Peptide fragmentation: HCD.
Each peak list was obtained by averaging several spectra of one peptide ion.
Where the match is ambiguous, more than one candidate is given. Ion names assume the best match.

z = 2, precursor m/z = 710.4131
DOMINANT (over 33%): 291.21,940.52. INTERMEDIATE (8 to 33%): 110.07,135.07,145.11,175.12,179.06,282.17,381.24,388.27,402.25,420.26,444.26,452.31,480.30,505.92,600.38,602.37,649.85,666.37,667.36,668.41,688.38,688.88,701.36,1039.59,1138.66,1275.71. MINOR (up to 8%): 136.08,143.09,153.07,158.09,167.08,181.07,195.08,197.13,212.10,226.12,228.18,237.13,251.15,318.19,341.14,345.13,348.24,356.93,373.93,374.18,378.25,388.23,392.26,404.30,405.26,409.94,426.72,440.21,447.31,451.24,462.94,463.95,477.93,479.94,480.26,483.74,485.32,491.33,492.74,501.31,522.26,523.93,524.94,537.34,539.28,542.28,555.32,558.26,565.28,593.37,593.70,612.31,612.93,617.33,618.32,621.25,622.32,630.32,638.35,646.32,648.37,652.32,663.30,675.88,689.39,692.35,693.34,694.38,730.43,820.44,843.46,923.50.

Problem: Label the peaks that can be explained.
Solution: 110.07 (Imm-H); 145.11 (cleaved tag); 158.09 (y1-17); 175.12 (y1); 282.17 (b1); 341.14 (int(PNE)); 381.24 (b2); 402.25 (y3); 440.21 (int(VPNE)); 452.31 (a3); 480.30 (b3); 501.31 (y4); 539.28 (int(PNEVV)); 600.38 (y5); 638.35 (int(PNEVVV)); 820.44 (b6); 843.46 (y7); 923.50 (y8-17); 940.52 (y8); 1039.59 (y9); 1138.66 (y10)

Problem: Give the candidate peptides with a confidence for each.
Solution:
- (itraq4)-HVVPNEVVVQR 99%